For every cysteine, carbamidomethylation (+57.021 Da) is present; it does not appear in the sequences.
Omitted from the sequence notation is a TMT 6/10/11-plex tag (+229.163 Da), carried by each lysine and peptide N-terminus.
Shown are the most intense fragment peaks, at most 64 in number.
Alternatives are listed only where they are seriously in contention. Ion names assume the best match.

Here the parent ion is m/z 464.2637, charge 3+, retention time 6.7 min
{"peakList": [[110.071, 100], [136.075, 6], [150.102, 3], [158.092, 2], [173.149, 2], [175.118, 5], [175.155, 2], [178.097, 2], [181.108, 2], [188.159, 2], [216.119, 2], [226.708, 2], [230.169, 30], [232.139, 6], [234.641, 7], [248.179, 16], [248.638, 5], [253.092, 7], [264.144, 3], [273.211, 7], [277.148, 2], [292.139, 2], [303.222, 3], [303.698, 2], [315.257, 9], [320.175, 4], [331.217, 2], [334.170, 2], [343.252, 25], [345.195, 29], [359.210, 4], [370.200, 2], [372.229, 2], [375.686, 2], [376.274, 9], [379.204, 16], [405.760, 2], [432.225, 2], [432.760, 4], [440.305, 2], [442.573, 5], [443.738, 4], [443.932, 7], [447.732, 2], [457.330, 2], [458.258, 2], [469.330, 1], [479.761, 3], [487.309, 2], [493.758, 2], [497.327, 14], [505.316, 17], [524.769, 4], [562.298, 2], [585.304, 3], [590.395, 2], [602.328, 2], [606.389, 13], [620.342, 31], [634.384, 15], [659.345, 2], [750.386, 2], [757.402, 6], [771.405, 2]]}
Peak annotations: 110.07 = imm(H); 230.17 = intact tag; 253.09 = HD internal; 292.14 = PGH internal; 315.26 = a1; 343.25 = b1; 370.20 = y4-H2O 2+; 376.27 = y1; 379.20 = y4 2+; 440.31 = b2; 443.74 = b6 2+; 447.73 = y5 2+; 458.26 = precursor-H2O 3+; 469.33 = a3; 487.31 = y2-H2O; 497.33 = b3; 505.32 = y2; 524.77 = y7 2+; 602.33 = y3-H2O; 606.39 = a4; 620.34 = y3; 634.38 = b4; 757.40 = y4
Call: LPGHHDEK [99%]
Calculated mass: 1389.7770 Da
Matched intensity: 66%
Bond coverage: 7 of 7
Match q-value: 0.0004
Observed mass: 1389.769 Da
Stretches of unproven order: none

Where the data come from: Sample species: Arabidopsis thaliana. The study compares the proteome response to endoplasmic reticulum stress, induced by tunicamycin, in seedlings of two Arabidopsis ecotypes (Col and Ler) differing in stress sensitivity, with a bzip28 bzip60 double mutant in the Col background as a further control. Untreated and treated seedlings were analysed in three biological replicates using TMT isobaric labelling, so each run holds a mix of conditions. The sample: material: whole seedlings. Proteins were subjected to digestion with trypsin. MS instrument: Q Exactive | fragmentation: HCD.